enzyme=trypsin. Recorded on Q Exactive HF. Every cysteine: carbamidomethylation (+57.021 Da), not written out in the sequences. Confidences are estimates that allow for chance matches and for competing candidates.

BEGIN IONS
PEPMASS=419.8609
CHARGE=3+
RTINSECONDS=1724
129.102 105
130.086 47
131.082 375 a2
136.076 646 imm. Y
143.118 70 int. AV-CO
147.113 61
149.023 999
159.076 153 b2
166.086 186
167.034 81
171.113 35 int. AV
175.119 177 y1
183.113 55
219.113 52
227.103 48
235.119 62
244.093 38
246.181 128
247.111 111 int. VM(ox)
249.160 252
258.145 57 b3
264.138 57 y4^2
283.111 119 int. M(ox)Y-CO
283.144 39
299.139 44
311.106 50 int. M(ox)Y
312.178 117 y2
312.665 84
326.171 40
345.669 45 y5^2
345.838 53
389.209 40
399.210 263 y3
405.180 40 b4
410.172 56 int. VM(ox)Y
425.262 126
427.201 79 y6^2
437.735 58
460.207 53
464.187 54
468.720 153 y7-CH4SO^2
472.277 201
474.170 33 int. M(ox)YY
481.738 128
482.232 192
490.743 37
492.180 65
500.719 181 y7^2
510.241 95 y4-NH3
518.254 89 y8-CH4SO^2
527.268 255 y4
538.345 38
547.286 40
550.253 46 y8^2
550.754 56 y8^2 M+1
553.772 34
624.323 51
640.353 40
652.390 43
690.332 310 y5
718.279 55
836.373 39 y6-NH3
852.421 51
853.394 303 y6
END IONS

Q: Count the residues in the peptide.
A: Residues: 10.

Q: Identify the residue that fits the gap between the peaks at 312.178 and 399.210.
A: The match is serine (S): gap 87.032, residue mass 87.032.

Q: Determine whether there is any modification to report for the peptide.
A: Yes - oxidation on M4.

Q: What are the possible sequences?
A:
- SAVM(ox)YYQSHR - high, 99%

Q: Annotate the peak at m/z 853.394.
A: Ion: y6. m/z: 853.394. Corresponds to the last 6 residues (YYQSHR), charge 1+.

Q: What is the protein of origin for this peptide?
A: Matrixin family metalloprotease (JH395_12475, A0AAQ1BP12, Lactiplantibacillus plantarum), residues 204 to 213 (other genes whose proteins hold it: 2).

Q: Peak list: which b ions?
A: b2, b3 and b4.

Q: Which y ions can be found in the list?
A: y1, y2, y3, y4, y5, y6, y7 and y8.